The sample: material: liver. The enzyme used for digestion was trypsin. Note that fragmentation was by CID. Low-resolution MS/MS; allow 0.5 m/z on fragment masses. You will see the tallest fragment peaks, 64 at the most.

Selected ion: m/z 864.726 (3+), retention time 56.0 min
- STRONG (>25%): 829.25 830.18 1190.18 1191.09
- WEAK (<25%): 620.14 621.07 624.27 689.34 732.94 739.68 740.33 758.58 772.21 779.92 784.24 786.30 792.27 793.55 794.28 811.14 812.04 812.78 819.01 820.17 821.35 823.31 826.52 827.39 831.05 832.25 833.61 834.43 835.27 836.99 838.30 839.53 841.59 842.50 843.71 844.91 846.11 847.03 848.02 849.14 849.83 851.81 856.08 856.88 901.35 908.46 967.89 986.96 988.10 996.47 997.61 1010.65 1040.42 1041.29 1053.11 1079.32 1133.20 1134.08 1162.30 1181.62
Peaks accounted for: y8 846.11 | y18++ 996.47 | y21++ +NC[Carbamidomethyl]I 1190.18 | y8-NH3 829.25 | y8 13C 847.03
Likeliest peptide: [Carbamidomethyl]-GVNC[Carbamidomethyl]IDYYSGGDKPYLISGADDR
ID confidence: 0.30